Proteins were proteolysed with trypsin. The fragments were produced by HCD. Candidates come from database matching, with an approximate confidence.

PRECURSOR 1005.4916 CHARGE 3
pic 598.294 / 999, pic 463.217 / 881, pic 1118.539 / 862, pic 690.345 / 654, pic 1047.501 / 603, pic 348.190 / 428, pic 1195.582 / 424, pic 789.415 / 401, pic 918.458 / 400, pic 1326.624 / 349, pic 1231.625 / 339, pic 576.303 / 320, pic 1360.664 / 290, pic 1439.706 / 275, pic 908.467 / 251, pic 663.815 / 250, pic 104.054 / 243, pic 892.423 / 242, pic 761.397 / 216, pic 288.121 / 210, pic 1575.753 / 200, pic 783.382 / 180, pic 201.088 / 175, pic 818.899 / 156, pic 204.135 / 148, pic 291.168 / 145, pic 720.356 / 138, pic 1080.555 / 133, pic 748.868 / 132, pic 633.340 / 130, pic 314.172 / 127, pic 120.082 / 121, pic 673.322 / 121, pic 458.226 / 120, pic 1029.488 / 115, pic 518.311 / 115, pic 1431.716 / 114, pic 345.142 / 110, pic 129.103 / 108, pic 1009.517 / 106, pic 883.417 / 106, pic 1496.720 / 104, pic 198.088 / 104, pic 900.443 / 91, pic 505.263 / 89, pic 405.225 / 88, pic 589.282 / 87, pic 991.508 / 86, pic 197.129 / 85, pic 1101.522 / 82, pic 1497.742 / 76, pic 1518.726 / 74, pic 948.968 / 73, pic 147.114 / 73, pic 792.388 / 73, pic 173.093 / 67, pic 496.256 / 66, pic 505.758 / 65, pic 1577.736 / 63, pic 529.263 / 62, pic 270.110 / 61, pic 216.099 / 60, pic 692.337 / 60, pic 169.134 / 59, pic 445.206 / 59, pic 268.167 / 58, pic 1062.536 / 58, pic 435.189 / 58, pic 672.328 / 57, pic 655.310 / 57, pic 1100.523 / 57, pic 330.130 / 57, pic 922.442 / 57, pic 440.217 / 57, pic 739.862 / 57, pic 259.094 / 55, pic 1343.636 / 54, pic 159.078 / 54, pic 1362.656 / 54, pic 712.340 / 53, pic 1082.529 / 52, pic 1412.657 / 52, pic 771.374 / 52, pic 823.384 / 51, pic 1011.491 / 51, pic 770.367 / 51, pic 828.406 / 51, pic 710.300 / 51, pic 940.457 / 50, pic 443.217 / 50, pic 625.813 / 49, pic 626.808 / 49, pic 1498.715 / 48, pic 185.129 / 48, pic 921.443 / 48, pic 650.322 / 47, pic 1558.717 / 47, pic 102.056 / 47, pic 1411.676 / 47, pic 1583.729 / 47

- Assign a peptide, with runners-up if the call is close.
  PVAHIDQFTADMLGSAELAEEVNLN(+0.98)GSGK
Confidence: firm
Could also be: none

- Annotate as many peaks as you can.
  147.11 (y1) | 204.14 (y2) | 291.17 (y3) | 348.19 (y4) | 463.22 (y5) | 576.30 (y6) | 690.35 (y7) | 789.42 (y8) | 918.46 (y9) | 1047.50 (y10) | 1118.54 (y11) | 1231.63 (y12) | 1360.66 (y13) | 1431.72 (y14) | 1518.73 (y15) | 1575.75 (y16) | 197.13 (b2) | 268.17 (b3) | 405.23 (b4) | 518.31 (b5) | 633.34 (b6) | 761.40 (b7) | 908.47 (b8) | 1009.52 (b9) | 505.26 (b9^2) | 1080.56 (b10) | 1195.58 (b11) | 598.29 (b11^2) | 1326.62 (b12) | 663.82 (b12^2) | 1439.71 (b13) | 720.36 (b13^2) | 1496.72 (b14) | 748.87 (b14^2) | 792.39 (b15^2) | 892.42 (b17^2) | 948.97 (b18^2) | 1362.66 (b26^2) | 129.10 (y1-H2O) | 445.21 (y5-H2O) | 672.33 (y7-H2O) | 673.32 (y7-NH3) | 900.44 (y9-H2O) | 1029.49 (y10-H2O) | 1100.52 (y11-H2O) | 1101.52 (y11-NH3) | 1343.64 (y13-NH3) | 991.51 (b9-H2O) | 496.26 (b9-H2O^2) | 1062.54 (b10-H2O) | 739.86 (b14-H2O^2) | 783.38 (b15-H2O^2) | 818.90 (b16-H2O^2) | 883.42 (b17-H2O^2) | 940.46 (b18-NH3^2) | 169.13 (a2) | 159.08 (SA internal) | 173.09 (TA internal) | 185.13 (LA internal) | 198.09 (GSA-H2O internal) | 201.09 (AE internal) | 216.10 (GSA internal) | 259.09 (EE internal) | 270.11 (TAD-H2O internal) | 288.12 (TAD internal) | 314.17 (AEL internal) | 330.13 (AEE internal) | 345.14 (GSAE internal) | 435.19 (FTAD internal) | 443.22 (ELAE internal) | 102.06 (immonium E) | 104.05 (immonium M) | 120.08 (immonium F)